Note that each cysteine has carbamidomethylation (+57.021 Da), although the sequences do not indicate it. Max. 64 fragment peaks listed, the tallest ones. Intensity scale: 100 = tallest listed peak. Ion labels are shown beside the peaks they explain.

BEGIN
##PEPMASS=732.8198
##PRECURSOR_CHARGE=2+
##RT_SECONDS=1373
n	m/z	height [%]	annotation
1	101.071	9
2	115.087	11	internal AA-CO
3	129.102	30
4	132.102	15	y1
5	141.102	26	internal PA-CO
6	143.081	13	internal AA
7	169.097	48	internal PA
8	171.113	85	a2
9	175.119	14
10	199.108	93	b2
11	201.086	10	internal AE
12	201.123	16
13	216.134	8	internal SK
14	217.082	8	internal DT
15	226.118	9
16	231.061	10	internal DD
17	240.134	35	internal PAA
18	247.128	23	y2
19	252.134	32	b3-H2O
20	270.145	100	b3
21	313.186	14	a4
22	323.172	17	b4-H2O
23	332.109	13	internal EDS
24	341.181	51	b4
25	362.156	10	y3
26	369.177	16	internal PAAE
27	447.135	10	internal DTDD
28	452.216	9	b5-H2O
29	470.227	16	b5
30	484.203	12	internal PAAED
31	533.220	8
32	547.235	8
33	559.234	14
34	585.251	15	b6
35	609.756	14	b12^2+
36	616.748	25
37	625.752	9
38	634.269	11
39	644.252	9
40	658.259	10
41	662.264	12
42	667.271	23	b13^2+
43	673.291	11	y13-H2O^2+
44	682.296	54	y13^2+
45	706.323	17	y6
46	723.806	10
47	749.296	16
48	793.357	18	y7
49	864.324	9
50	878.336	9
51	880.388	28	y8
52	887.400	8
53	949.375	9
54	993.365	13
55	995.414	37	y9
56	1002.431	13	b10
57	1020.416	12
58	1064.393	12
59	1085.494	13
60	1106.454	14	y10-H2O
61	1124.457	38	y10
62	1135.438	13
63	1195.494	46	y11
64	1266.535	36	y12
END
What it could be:
* TPAAEDSSKDTDDI, probability 99%
Formula: C58H93N15O29
Calculated monoisotopic mass: 1463.6264 Da
Share of listed intensity explained: 77%
Source protein: AraC family transcriptional regulator (Moth_1537, Q2RI93)
Organism: Moorella thermoacetica
Neutral mass: 1463.625 Da
Order not shown by the fragments: K9-D10

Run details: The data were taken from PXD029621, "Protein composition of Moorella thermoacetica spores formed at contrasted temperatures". Organism(s): Moorella thermoacetica ATCC 39073. The sample: strain: ATCC 39073; material: spores; treatment: sporulation at 55 °C; medium: meat liver agar; extract: total spore protein extract. Peptides were generated by digestion with trypsin. Instrument: Exactive Plus; fragmentation: HCD.